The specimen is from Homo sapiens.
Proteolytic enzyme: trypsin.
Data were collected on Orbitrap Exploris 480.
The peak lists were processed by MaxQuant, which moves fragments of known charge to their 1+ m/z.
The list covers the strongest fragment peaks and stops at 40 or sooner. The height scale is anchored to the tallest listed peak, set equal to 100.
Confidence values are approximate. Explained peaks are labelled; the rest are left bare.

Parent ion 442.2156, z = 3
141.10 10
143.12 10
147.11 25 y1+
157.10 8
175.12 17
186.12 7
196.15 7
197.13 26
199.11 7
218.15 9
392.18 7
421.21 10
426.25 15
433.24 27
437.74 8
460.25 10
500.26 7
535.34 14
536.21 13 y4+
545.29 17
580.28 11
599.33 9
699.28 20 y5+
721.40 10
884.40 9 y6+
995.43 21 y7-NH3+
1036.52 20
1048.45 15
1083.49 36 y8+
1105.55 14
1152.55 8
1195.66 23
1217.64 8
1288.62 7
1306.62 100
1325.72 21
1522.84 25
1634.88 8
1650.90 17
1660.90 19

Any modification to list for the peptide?
Yes. On the peptide: carbamidomethylation on K5 and carbamidomethylation on C8.

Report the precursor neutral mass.
The neutral mass is 1323.625 Da, from (m/z − 1.00728) × 3.

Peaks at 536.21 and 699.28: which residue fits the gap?
The observed gap, 163.07, agrees with the residue mass of tyrosine (Y), 163.06.

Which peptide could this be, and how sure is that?
QLAQK[Carbamidomethyl]YNC[Carbamidomethyl]DK, probability 90%

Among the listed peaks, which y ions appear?
y1, y4, y5, y6 and y8.

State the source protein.
Ubiquitin-ribosomal protein eL40 fusion protein (UBA52, P62987), residues 84 to 93.

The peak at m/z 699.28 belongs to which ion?
Assignment for m/z 699.28: y5+, i.e. the last 5 residues (YNCDK), charge 1+.